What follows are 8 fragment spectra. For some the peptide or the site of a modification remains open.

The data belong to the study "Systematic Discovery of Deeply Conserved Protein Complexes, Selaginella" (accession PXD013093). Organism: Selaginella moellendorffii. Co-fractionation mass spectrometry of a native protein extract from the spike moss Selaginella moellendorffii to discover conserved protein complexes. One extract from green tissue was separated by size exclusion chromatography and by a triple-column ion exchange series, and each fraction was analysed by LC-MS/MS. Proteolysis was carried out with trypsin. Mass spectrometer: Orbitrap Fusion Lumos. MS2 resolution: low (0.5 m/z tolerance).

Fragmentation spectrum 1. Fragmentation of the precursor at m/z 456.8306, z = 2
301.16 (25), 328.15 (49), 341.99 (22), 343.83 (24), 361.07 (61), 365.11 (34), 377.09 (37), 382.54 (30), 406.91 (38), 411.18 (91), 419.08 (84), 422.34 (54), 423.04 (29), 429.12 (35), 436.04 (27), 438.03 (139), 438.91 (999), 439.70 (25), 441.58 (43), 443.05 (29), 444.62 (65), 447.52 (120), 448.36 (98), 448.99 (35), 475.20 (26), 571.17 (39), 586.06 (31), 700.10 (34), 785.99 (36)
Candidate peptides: no reliable match

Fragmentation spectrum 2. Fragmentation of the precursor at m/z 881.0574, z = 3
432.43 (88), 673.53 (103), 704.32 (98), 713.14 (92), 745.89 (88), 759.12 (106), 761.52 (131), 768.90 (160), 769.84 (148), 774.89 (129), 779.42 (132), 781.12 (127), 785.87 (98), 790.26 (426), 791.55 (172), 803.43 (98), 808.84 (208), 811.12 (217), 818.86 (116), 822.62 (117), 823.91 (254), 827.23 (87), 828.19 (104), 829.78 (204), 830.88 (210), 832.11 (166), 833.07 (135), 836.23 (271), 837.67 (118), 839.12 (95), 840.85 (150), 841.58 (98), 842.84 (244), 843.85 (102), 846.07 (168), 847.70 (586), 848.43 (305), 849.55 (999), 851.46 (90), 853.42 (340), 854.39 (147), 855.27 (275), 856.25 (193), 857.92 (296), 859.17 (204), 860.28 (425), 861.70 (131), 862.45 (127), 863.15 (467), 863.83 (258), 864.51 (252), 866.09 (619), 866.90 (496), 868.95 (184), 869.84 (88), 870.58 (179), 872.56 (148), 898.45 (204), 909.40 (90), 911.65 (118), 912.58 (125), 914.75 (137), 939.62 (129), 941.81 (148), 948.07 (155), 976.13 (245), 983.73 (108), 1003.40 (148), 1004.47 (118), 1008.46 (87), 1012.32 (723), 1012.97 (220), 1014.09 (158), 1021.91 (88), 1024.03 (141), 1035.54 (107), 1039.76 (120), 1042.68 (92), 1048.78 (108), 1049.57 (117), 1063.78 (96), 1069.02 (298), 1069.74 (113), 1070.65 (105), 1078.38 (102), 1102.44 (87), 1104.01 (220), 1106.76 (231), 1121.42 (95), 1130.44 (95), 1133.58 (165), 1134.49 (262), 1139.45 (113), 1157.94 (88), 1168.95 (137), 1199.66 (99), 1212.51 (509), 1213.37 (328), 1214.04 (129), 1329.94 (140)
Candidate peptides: unassigned

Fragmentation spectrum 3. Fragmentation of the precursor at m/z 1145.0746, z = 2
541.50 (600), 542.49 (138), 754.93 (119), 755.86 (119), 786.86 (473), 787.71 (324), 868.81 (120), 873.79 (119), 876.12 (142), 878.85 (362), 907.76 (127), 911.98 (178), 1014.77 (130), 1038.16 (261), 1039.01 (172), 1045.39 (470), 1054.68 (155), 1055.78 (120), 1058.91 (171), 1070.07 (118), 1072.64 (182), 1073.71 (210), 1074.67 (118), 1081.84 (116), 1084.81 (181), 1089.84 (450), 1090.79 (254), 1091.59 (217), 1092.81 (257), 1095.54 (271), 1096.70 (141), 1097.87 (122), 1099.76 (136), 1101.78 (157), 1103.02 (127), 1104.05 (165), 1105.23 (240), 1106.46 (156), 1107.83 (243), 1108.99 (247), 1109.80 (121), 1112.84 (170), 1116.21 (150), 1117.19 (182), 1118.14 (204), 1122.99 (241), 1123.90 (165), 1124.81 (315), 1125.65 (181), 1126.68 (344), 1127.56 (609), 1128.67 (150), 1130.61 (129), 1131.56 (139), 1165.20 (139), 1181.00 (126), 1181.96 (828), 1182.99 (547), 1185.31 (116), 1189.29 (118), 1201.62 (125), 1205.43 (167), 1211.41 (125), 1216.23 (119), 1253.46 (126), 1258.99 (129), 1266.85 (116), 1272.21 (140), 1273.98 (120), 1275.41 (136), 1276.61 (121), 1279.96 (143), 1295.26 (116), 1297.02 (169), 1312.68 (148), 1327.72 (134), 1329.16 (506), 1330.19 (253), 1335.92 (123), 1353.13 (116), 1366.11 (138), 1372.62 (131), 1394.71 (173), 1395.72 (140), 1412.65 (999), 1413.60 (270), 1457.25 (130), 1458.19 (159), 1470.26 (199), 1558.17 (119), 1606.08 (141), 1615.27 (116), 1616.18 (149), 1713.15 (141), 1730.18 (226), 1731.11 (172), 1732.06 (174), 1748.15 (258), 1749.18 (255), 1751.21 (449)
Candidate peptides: not identified

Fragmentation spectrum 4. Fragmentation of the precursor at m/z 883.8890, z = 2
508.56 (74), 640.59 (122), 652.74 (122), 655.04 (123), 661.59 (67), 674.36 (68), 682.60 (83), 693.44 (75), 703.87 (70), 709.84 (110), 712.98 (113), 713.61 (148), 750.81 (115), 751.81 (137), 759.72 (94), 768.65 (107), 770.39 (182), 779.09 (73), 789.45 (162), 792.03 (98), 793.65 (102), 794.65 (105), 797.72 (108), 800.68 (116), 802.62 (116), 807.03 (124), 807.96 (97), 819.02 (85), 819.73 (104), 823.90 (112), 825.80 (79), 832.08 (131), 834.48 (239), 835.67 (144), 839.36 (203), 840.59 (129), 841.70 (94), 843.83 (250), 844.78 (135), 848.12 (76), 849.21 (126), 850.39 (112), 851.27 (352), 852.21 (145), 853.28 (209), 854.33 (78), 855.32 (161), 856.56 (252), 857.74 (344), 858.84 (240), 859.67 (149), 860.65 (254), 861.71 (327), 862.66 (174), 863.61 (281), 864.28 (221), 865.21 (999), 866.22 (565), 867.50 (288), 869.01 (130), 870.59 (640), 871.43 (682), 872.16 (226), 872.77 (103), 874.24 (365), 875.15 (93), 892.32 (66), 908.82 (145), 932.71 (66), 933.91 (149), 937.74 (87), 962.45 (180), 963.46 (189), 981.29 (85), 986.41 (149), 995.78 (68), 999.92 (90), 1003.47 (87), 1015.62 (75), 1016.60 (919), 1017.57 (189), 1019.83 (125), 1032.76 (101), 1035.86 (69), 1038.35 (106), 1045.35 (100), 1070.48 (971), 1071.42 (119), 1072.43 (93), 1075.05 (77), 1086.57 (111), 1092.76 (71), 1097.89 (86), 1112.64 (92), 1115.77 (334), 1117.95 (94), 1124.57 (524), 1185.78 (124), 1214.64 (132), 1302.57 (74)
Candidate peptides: no peptide assigned

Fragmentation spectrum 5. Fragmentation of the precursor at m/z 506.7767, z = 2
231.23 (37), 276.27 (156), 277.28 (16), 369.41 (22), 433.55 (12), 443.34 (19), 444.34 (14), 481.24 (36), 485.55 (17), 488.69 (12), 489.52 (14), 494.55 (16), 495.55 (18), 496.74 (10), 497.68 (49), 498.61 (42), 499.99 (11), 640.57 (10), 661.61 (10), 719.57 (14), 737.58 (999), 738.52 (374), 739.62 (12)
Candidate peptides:
#1 FKPGSYSVK, 65%
Annotation: 276.27 b2, 369.41 y7++, 737.58 y7, 738.52 y7 M+1

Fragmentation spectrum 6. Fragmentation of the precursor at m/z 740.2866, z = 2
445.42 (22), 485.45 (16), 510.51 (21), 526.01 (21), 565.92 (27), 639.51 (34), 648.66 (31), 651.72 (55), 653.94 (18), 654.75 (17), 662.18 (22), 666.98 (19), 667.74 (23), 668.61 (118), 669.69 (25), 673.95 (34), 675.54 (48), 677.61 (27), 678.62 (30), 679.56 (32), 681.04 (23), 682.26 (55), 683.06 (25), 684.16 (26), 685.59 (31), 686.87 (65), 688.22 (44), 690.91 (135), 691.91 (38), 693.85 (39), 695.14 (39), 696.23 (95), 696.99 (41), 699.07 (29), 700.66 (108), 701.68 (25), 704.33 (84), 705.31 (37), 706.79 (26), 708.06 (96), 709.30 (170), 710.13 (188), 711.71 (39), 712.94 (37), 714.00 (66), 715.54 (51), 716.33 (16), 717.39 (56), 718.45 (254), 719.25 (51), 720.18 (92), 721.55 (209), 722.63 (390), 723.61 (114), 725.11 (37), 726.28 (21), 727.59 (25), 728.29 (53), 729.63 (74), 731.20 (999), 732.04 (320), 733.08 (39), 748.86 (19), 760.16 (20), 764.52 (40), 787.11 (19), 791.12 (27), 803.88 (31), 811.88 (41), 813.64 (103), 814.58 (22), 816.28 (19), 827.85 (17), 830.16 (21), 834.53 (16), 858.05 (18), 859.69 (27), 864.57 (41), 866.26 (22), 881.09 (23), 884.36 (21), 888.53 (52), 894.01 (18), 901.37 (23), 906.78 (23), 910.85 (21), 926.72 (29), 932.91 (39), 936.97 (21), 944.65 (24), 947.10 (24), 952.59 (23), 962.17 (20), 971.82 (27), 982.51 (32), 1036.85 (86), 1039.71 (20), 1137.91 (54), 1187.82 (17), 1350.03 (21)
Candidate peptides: unknown

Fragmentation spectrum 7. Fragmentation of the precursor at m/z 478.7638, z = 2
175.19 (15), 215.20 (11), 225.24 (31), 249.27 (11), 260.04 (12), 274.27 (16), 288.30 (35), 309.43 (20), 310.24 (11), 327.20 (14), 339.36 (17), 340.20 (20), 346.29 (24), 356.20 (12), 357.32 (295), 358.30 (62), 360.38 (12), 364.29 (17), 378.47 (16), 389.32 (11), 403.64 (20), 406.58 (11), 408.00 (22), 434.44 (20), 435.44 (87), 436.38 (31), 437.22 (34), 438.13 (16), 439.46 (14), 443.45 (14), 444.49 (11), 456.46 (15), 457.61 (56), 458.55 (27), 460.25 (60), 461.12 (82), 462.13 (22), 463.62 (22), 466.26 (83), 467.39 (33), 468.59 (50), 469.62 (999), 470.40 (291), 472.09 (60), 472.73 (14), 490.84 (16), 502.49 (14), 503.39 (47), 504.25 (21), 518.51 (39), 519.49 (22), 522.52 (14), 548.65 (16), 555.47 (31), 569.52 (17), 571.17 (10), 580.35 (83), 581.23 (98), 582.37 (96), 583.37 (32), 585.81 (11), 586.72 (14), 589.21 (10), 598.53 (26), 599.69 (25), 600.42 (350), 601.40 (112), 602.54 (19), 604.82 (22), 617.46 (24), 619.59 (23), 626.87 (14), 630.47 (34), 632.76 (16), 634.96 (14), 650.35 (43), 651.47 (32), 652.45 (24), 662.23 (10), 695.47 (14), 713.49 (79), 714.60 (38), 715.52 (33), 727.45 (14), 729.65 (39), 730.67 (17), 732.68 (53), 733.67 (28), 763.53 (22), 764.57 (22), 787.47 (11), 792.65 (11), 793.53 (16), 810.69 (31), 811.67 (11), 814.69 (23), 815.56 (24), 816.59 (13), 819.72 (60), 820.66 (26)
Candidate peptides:
#1 HSLFDPLK, 95%
Mods: none | Theoretical neutral mass: 955.5127 Da | Residues whose order the peaks leave open: F4-D5, P6-K8
Annotation: 225.24 b2, 357.32 y3, 358.30 y3 M+1, 469.62 precursor-H2O++, 600.42 b5, 601.40 b5 M+1, 619.59 y5, 732.68 y6, 733.67 y6 M+1, 819.72 y7, 820.66 y7 M+1

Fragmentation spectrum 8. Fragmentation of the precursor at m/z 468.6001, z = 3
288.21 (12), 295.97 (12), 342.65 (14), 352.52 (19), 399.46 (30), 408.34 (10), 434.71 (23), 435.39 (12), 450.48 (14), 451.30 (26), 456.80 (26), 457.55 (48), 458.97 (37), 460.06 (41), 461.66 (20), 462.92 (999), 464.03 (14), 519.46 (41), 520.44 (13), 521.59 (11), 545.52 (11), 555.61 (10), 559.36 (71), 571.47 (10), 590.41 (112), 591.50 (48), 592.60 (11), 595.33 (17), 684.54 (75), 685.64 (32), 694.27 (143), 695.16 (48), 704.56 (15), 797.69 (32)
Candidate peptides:
#1 QSFKPLLAWWK, 75%
Annotation: 457.55 y7++, 462.92 precursor-H2O+++, 519.46 y3, 520.44 y3 M+1, 590.41 y4, 591.50 y4 M+1